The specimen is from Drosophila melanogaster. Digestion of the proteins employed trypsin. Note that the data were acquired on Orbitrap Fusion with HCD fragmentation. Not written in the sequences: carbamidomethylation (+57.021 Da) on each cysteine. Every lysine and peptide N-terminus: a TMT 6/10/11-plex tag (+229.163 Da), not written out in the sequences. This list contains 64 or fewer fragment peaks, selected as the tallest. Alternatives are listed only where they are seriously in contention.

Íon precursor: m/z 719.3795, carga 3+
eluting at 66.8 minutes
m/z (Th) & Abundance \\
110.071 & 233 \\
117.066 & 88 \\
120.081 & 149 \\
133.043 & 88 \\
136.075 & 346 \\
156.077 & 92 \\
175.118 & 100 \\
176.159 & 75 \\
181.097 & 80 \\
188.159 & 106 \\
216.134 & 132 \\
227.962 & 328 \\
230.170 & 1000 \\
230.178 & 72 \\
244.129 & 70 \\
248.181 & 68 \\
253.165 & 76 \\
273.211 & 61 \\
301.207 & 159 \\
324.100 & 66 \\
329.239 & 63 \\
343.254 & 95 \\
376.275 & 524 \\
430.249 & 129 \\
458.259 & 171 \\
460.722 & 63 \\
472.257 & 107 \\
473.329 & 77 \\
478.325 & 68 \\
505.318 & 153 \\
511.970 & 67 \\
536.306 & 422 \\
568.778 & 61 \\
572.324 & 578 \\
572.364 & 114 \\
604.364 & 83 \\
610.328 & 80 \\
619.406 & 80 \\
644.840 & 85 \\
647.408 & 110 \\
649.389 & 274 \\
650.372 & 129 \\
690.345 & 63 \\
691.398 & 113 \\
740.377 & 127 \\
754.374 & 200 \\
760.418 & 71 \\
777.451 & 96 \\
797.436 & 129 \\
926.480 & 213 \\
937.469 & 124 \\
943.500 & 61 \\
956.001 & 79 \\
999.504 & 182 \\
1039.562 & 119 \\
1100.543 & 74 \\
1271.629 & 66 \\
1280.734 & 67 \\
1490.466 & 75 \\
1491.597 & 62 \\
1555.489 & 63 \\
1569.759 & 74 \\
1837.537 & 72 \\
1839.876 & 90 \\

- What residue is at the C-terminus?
  Lysine, K.

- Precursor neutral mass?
  Neutral mass: 2155.117 Da; formula: (m/z − 1.00728) × 3.

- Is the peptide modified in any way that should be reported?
  Negative.

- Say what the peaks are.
  376.275 (y1 +K), 536.306 (y2 +C), 649.389 (y3 +I), 777.451 (y4 +Q), 1100.543 (y6 +YC), 301.207 (b1 +A), 430.249 (b2 +E), 943.500 (b6), 472.257 (b6(2+)), 610.328 (b8(2+) +IY), 690.345 (b9(2+) +C), 754.374 (b10(2+) +Q), 760.418 (y4-NH3), 797.436 (b5-NH3), 926.480 (b6-NH3), 1039.562 (b7-NH3), 273.211 (a1), 133.043 (imm C(cam)), 136.075 (imm Y), 230.170 (tag ion)

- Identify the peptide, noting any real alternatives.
  AELRDEIYCQICK [0.99]